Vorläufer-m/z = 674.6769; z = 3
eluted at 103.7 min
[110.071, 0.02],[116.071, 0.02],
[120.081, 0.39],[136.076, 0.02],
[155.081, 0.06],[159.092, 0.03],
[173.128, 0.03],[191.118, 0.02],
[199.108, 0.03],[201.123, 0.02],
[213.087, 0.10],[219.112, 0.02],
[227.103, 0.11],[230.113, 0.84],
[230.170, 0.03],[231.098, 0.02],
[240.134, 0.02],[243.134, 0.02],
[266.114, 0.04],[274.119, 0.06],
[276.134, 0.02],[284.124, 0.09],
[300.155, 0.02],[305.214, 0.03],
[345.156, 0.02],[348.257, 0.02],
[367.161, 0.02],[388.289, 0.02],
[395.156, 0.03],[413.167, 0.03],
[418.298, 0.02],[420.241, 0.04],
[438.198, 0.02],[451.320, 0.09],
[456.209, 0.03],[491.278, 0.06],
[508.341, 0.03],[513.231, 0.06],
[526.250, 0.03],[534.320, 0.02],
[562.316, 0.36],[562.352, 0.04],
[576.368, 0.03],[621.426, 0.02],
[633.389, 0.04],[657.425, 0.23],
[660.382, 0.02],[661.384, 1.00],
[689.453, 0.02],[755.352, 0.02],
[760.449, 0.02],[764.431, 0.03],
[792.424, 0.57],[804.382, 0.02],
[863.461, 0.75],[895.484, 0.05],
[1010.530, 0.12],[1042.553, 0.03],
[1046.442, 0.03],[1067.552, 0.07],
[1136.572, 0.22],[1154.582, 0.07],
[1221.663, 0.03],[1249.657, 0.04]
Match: [TMTpro]-DAAVMAFGSILEGPEPN [0.99]
Mods: a TMTpro tag on the N-terminus | Elemental formula: C83[13C]7H141N19[15N]2O29S | Matched intensity: 84% | Bond coverage: 13 of 16 | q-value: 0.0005 | Protein match: Importin subunit beta-1 (Kpnb1, P52296) | Species: Rattus norvegicus | Cleavage: one end was not made by the enzyme | Residues the ladder does not order: L11-E12, P14-E15, P16-N17
Ions assigned:
- 661.384: b4
- 230.113: y2
- 863.461: b6
- 792.424: b5
- 120.081: Imm-F
- 562.316: b3
- 1136.572: b9-H2O
- 1010.530: b7
- 227.103: PE internal
- 213.087: y2-NH3
- 284.124: EGP internal
- 1067.552: b8
- 1154.582: b9
- 513.231: y5
- 491.278: b2
- 155.081: GP internal
- 420.241: b1
- 633.389: a4
- 1249.657: b10-H2O
- 266.114: EGP-H2O internal
- 305.214: cleaved tag
- 413.167: EGPE internal
- 456.209: y4
- 764.431: a5
- 199.108: PE-CO internal
- 173.128: SI-CO internal
- 243.134: LE internal
- 191.118: AF-CO internal
- 219.112: AF internal
- 534.320: a3
- 300.155: LEG internal
- 438.198: y4-H2O
- 276.134: AFG internal
- 201.123: SI internal
- 755.352: y7

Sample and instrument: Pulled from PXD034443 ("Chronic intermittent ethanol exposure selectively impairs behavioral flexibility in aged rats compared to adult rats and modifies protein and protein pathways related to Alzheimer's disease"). The sample is from Rattus norvegicus. Conditions of this sample: material: hippocampus; time: young adult (8 weeks old at start); tmt mix: ethanol gavage and water gavage rats; fraction: 24. Digestion protease: trypsin. Instrument of acquisition: Q Exactive HF.